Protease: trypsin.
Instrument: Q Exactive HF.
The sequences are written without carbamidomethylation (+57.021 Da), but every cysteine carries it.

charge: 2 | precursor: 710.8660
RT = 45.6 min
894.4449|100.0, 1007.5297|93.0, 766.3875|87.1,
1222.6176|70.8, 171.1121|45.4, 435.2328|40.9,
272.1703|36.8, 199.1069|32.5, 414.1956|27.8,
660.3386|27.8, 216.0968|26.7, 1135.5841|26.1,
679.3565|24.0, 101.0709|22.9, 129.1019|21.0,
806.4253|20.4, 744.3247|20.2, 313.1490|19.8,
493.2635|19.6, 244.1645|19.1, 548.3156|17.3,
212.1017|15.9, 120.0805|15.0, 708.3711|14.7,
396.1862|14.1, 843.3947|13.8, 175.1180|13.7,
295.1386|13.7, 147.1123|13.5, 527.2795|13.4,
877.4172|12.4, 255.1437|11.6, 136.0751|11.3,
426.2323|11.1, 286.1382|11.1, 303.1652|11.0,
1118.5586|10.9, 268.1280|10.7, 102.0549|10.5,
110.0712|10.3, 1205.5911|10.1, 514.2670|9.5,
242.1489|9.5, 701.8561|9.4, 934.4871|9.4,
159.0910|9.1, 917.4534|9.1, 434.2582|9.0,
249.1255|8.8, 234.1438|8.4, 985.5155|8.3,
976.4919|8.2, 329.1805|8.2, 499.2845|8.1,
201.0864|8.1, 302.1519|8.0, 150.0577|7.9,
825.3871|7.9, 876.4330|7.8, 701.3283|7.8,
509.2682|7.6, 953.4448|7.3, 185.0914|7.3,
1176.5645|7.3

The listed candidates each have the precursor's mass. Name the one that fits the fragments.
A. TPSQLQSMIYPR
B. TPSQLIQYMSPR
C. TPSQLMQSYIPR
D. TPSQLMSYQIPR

Candidate A, TPSQLQSMIYPR. The counts of b and y ions that match are 15 for A, 11 for B, 12 for C and 11 for D.

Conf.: 0.99
Peak annotations: 175.1180 -> y1, 272.1703 -> y2, 435.2328 -> y3, 548.3156 -> y4, 679.3565 -> y5, 766.3875 -> y6, 894.4449 -> y7, 1007.5297 -> y8, 1135.5841 -> y9, 1222.6176 -> y10, 660.3386 -> y11^2, 199.1069 -> b2, 286.1382 -> b3, 414.1956 -> b4, 527.2795 -> b5, 255.1437 -> y2-17, 876.4330 -> y7-18, 877.4172 -> y7-17, 1118.5586 -> y9-17, 1205.5911 -> y10-17, 268.1280 -> b3-18, 396.1862 -> b4-18, 509.2682 -> b5-18, 171.1121 -> a2, 499.2845 -> a5, 701.8561 -> precursor-18^2, 185.0914 -> internal PS, 216.0968 -> internal SQ, 242.1489 -> internal QL, 295.1386 -> internal PSQ-18, 313.1490 -> internal PSQ, 329.1805 -> internal SQL, 426.2323 -> internal PSQL, 101.0709 -> imm(Q), 136.0751 -> imm(Y)